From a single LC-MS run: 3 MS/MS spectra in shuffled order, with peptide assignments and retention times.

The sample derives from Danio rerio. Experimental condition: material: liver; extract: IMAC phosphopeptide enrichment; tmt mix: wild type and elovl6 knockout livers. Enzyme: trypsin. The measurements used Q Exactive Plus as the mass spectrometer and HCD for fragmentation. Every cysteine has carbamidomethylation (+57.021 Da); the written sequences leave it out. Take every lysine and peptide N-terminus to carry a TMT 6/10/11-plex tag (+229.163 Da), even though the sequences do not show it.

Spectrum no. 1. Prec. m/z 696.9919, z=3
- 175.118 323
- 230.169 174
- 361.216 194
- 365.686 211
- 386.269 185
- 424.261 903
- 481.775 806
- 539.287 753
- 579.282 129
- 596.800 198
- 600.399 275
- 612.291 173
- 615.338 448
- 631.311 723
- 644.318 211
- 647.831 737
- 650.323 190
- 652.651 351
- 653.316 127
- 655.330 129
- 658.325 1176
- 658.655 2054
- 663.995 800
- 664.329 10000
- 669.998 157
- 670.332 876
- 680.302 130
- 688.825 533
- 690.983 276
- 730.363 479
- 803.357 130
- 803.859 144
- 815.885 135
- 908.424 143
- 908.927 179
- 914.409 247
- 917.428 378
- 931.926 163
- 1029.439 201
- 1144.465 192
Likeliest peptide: RGGDDS(ph)DDDKEVSR
How sure: 99%
Identified fragments: y1 = 175.118 | intact tag = 230.169 | y3 = 361.216 | b5²⁺ = 365.686 | b1 = 386.269 | y5²⁺ = 424.261 | y6²⁺ = 481.775 | y7²⁺ = 539.287 | y8²⁺ = 596.800 | b4 = 615.338 | y9-H3PO4²⁺ = 631.311 | p-H3PO4³⁺ = 664.329 | y9²⁺ = 680.302 | y10-H3PO4²⁺ = 688.825 | p-H2O³⁺ = 690.983 | b5 = 730.363 | y13-H3PO4²⁺ = 803.357 | y13-H3PO4²⁺ M+1 = 803.859 | b11-H3PO4²⁺ = 815.885 | b13-H3PO4²⁺ = 908.927 | b12²⁺ = 914.409 | b8-H3PO4 = 1029.439 | b9-H3PO4 = 1144.465
RT (min): 13.8

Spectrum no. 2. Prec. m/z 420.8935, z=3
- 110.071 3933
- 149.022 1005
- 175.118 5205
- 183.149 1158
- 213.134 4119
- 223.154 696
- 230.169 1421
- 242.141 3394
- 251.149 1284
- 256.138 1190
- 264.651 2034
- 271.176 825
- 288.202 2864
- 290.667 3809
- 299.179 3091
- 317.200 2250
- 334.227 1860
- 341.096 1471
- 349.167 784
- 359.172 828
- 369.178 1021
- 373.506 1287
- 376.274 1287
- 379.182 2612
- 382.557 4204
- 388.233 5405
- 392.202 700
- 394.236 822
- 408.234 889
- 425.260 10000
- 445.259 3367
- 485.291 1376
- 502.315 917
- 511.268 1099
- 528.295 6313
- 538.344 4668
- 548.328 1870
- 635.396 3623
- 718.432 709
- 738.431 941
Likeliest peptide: SQT(ph)PLHLR
How sure: 99%
Identified fragments: immonium H = 110.071 | y1 = 175.118 | y3²⁺ = 213.134 | internal-LH-CO = 223.154 | intact tag = 230.169 | internal-LH = 251.149 | y2-NH3 = 271.176 | y2 = 288.202 | b1 = 317.200 | p-H3PO4³⁺ = 388.233 | y3-NH3 = 408.234 | y3 = 425.260 | b2 = 445.259 | b3-H3PO4 = 528.295 | y4 = 538.344 | y5 = 635.396 | y6-H3PO4 = 718.432 | b5-H3PO4 = 738.431
RT (min): 21.4

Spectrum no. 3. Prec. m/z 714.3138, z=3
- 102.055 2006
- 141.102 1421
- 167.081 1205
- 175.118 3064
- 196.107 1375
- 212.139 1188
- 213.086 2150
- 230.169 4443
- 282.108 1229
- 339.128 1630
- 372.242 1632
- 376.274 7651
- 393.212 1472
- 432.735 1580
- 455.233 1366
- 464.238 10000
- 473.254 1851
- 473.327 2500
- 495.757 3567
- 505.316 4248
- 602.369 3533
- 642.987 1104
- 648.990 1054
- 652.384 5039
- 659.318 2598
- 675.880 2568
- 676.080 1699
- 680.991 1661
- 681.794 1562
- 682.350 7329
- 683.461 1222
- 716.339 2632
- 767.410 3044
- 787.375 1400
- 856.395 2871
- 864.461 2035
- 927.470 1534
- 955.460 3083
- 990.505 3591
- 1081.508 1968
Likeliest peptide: GADGEGAS(ph)VGS(ph)PDFEK
How sure: 99%
Identified fragments: immonium E = 102.055 | internal-PD = 213.086 | intact tag = 230.169 | y1 = 376.274 | y5²⁺ = 432.735 | b3 = 473.254 | y7-H3PO4²⁺ = 495.757 | y2 = 505.316 | y3 = 652.384 | b5 = 659.318 | b6 = 716.339 | y4 = 767.410 | b7 = 787.375 | b8-H3PO4 = 856.395 | y5 = 864.461 | b9-H3PO4 = 955.460 | y7-H3PO4 = 990.505
RT (min): 33.8